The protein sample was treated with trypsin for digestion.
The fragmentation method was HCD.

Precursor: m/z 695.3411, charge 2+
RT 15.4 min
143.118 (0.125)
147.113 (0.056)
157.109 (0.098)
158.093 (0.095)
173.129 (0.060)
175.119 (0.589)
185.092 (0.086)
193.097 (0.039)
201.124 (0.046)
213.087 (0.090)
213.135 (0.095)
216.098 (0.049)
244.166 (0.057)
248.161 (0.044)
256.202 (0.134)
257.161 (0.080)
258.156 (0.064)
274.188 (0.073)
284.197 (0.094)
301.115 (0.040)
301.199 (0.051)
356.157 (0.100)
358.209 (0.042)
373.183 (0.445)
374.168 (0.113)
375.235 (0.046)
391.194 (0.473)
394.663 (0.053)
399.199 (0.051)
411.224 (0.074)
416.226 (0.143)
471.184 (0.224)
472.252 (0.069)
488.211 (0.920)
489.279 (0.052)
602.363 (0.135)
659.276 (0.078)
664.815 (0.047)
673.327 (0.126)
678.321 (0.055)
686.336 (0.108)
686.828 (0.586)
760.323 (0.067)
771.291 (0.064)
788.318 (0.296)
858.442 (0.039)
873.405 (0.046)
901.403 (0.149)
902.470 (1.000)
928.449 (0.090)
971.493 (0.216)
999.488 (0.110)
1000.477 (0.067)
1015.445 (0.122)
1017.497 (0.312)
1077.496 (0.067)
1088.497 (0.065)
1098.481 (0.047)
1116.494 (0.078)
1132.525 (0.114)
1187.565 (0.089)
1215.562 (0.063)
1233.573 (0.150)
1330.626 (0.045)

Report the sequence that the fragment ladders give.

The 2+ precursor at m/z 695.3411 corresponds to a neutral mass of 1388.668 Da.

Beginning at water plus a proton (19.018), read the y ions from the C-terminus:
y1 175.119: +156.101 = R
y2 274.188: +99.069 = V
y3 375.235: +101.047 = T
y4 489.279: +114.044 = N
y5 602.363: +113.084 = L/I
y? 902.470: +300.107 = a gap that may be H + Y, or N + W (this step gives no order)
y? 1017.497: +115.027 = perhaps D
y? 1132.525: +115.028 = D
y? 1233.573: +101.048 = T
Final y -> MH+: 156.10 = R

We read the b series from the N-terminus, starting from a proton (1.007):
b2 258.156: +257.149 = a gap that may be E + K, or R + T (this step gives no order)
b3 373.183: +115.027 = D
b4 488.211: +115.028 = perhaps D
b6 659.276: +171.065 = a gap that may be G + N (this step gives no order)
b7 788.318: +129.042 = E
b8 901.403: +113.085 = L/I
b9 1015.445: +114.042 = N
b10 1116.494: +101.049 = T
b11 1215.562: +99.068 = V
Difference between MH+ less water and the last b ion: 156.10 = R

That gives RTD[115.028 Da][171.065 Da]ELNTVR; these steps do not settle the rest. Mass does not tell L from I, so L stands for either.

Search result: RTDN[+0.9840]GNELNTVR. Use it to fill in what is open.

N[+0.9840] weighs 115.027, for the gap of 115.028.
GN weighs 171.064, for the gap of 171.065.
Whole peptide: calculated 1388.664 Da, measured 1388.668.

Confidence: almost certain, 99%
Marked peaks: 902.470 [y8], 488.211 [b4], 175.119 [y1], 686.828 [precursor-NH3²⁺], 373.183 [b3], 1017.497 [y9], 788.318 [b7], 471.184 [b4-NH3], 1233.573 [y11], 901.403 [b8], 602.363 [y5], 1015.445 [b9], 1132.525 [y10], 999.488 [y9-H2O], 686.336 [precursor-H2O²⁺], 356.157 [b3-NH3], 157.109 [y1-H2O], 158.093 [y1-NH3], 1187.565 [a11], 257.161 [y2-NH3], 659.276 [b6], 1116.494 [b10], 274.188 [y2], 472.252 [y4-NH3], 760.323 [a7], 1000.477 [y9-NH3], 1088.497 [a10], 258.156 [b2], 771.291 [b7-NH3], 1215.562 [b11], 173.129 [int TV-CO], 394.663 [b7²⁺], 489.279 [y4], 216.098 [int NT], 1098.481 [b10-H2O], 873.405 [a8], 375.235 [y3], 201.124 [int TV], 358.209 [y3-NH3], 301.115 [int GNE]